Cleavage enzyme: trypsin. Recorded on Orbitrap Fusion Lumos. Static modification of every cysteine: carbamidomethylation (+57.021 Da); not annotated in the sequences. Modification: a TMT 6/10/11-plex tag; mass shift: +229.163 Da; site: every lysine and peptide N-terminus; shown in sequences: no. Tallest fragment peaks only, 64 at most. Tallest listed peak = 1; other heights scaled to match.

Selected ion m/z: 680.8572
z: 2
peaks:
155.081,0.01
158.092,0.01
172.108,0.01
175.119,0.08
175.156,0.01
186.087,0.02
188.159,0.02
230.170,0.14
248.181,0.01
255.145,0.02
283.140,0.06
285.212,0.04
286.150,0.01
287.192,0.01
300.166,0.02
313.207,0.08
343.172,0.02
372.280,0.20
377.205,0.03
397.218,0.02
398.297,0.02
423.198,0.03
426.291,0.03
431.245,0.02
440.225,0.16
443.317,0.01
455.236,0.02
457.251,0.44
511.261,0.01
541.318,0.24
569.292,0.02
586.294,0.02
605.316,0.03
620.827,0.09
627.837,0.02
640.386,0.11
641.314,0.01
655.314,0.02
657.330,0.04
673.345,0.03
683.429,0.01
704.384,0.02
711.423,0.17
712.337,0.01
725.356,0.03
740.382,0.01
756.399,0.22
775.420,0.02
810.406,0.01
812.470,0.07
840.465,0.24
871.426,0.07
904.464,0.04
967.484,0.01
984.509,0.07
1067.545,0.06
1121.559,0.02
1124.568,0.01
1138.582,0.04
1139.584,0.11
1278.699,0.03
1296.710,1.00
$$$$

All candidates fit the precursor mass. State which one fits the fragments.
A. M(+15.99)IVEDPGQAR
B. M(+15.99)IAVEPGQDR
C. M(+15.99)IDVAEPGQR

The answer is M(+15.99)IDVAEPGQR, option C. The counts of b and y ions that match are 5 for A, 4 for B and 12 for C.

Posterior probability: 99%
What each peak is:
ion	m/z
y1-NH3	158.09
y1	175.12
cleaved tag	230.17
int. PGQ	283.14
y2-NH3	286.15
y3-NH3	343.17
b1	377.21
b2-CH4SO	426.29
y4-NH3	440.23
y4	457.25
b3-CH4SO	541.32
y5	586.29
b3	605.32
b4-CH4SO	640.39
y6	657.33
b4	704.38
b5-CH4SO	711.42
y7	756.40
b5	775.42
b6-CH4SO	840.47
y8	871.43
b6	904.46
y9-NH3	967.48
y9	984.51